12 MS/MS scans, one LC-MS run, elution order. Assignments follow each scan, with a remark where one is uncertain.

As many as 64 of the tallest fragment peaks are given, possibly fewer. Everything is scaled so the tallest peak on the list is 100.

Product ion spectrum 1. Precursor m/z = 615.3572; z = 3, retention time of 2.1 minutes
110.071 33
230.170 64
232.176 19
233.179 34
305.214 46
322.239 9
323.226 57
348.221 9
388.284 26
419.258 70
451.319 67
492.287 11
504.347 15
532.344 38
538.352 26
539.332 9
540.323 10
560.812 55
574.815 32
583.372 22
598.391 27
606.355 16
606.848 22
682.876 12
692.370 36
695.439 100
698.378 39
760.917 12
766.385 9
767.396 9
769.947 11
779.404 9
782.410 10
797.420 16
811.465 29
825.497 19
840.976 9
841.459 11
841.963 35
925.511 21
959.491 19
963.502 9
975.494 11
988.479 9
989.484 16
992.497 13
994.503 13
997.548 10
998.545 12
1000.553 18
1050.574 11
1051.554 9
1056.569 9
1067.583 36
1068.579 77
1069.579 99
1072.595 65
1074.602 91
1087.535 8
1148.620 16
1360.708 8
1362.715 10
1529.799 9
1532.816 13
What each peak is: none
Best match: unassigned

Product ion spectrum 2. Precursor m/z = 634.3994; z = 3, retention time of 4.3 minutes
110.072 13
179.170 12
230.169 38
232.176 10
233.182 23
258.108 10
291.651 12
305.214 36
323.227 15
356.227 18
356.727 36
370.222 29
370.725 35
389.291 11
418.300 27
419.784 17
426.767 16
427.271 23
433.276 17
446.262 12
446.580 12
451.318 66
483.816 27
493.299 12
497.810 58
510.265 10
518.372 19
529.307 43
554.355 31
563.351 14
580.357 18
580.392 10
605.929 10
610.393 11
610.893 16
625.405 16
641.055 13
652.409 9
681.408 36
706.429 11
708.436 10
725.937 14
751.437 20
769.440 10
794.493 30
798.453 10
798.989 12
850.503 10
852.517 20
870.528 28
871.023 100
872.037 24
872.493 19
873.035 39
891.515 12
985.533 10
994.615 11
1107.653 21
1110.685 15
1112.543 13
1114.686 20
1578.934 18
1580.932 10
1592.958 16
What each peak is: {"305.214": "whole tag", "451.318": "y1", "497.810": "b3++", "554.355": "b4++", "580.357": "y2", "610.893": "b5++", "652.409": "b6-H2O++", "681.408": "y3", "725.937": "b7++", "794.493": "y4", "994.615": "b3"}
Best match: (+304.21)-K(+304.21)EQILTEK(+304.21) (moderate, 75%) or other (very low, 25%)

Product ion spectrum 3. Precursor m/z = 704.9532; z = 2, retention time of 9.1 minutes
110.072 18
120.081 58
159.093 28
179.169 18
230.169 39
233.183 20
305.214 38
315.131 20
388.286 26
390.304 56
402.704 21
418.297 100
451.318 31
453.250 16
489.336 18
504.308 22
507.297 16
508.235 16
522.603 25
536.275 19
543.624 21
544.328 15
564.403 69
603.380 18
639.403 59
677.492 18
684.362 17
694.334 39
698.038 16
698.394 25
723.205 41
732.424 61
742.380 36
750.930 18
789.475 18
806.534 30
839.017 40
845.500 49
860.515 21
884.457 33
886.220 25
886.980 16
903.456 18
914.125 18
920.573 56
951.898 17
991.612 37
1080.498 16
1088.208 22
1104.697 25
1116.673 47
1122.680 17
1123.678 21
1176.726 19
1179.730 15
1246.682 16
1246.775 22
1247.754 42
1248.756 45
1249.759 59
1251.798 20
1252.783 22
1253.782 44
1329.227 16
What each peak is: {"305.214": "whole tag", "315.131": "ANE internal", "390.304": "a1", "418.297": "b1", "489.336": "b2", "564.403": "y2", "603.380": "b3", "639.403": "b6++", "677.492": "y3", "732.424": "b4", "789.475": "NELK(+304.21) internal", "806.534": "y4", "845.500": "b5", "920.573": "y5", "991.612": "y6"}
Best match: (+304.21)-IANELK(+304.21)L (moderate, 65%) or (+304.21)-LANEIK(+304.21)L (very low, 15%) or other (very low, 20%)

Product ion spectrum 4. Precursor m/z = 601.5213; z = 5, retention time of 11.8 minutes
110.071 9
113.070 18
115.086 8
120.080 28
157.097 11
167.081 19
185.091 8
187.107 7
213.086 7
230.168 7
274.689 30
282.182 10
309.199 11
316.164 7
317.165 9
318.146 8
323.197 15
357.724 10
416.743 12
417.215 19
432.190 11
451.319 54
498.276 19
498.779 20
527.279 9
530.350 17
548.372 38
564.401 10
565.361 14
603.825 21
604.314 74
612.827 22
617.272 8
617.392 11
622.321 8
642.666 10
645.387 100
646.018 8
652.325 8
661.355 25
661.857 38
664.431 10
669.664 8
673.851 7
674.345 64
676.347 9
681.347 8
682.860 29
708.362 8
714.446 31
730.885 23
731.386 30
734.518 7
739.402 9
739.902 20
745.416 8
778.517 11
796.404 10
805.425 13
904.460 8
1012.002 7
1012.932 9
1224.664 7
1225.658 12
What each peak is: none
Best match: none found

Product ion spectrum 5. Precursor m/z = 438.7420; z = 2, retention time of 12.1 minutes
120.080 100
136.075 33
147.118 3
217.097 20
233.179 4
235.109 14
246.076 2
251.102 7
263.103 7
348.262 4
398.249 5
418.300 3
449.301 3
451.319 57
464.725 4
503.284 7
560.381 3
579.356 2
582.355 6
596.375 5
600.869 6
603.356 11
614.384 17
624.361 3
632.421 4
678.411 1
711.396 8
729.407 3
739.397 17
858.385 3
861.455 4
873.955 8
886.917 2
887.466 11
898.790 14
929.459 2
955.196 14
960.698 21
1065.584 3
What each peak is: none
Best match: none found

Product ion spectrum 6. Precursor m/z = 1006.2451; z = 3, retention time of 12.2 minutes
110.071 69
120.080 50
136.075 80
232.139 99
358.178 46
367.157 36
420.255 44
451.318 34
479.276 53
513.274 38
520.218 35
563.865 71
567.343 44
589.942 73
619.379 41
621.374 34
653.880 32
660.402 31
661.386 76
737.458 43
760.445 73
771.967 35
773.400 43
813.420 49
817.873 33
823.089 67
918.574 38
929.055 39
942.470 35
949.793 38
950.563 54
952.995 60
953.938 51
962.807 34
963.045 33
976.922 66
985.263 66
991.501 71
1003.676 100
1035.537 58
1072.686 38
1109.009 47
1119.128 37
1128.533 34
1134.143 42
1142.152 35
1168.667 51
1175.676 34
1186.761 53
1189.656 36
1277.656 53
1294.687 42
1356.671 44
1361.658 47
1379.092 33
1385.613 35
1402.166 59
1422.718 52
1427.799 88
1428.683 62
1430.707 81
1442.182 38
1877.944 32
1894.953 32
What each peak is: none
Best match: none found

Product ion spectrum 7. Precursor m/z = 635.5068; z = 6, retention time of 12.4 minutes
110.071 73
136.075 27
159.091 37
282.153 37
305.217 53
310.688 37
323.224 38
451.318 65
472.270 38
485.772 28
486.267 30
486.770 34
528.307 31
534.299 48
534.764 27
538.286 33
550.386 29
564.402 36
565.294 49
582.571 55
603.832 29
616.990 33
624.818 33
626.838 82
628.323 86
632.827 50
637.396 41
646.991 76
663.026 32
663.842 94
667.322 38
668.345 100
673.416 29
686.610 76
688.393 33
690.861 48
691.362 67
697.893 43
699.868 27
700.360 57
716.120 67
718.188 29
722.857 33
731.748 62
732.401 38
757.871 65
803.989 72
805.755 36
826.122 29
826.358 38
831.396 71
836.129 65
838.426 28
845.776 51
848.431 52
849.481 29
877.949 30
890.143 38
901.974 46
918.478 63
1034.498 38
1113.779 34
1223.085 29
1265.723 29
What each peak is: none
Best match: none found

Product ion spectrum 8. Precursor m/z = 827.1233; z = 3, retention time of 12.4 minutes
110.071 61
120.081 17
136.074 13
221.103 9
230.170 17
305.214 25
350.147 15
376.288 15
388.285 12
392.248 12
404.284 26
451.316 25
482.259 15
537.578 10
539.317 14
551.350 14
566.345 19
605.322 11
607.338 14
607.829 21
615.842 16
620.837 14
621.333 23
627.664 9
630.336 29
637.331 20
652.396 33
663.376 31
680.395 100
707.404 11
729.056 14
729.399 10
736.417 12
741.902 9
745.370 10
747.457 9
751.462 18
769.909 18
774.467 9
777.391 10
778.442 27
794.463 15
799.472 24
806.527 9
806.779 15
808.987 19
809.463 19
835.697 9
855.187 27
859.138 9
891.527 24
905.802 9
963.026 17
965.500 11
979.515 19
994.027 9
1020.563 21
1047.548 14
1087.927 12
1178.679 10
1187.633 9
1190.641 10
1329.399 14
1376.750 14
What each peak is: none
Best match: no reliable match

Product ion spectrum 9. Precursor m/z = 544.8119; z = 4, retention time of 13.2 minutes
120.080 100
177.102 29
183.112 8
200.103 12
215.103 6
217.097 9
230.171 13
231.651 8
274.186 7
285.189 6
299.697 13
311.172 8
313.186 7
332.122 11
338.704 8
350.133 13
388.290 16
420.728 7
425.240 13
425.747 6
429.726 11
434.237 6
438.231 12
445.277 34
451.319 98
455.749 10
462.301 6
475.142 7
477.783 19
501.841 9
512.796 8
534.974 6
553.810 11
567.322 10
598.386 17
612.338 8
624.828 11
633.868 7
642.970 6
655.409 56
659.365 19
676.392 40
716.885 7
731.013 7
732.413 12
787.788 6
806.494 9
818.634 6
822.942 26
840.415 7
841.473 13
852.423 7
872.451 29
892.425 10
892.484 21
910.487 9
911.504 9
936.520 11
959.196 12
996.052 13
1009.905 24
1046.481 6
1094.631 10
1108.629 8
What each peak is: none
Best match: unidentified

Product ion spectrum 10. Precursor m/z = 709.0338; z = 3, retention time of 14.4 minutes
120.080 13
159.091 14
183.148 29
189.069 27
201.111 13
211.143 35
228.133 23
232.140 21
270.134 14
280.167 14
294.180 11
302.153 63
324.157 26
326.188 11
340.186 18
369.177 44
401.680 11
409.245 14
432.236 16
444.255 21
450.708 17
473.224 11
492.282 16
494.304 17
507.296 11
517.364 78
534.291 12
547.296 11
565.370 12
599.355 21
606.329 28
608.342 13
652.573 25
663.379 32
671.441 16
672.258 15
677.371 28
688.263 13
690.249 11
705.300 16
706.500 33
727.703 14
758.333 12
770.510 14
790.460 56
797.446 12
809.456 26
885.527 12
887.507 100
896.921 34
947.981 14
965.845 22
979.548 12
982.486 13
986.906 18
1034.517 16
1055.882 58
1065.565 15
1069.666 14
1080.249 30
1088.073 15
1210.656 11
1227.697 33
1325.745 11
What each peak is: none
Best match: none found

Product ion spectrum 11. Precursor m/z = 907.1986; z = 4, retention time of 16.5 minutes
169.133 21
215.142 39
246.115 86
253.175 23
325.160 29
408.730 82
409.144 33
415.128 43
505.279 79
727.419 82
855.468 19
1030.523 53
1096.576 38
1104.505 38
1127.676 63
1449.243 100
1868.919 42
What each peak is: none
Best match: no peptide assigned

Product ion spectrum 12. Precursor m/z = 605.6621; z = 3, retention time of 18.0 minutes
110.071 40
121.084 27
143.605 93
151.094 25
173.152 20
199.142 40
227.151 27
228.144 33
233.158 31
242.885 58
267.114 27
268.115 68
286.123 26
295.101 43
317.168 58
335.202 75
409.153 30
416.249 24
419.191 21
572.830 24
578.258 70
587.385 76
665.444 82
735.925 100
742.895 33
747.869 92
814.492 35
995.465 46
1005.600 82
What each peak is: none
Best match: no confident match

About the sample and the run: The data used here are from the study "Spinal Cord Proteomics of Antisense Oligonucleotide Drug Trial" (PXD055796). Biological source: Homo sapiens. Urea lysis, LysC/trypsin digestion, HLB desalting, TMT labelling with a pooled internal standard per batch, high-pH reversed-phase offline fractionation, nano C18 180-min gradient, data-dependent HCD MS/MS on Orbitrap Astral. The sample: run type: fraction series; material: spinal cord tissue; extract: high-pH reversed-phase peptide fraction; fraction: 05. Cleavage enzyme: trypsin. MS/MS on Orbitrap Astral, fragmentation by HCD.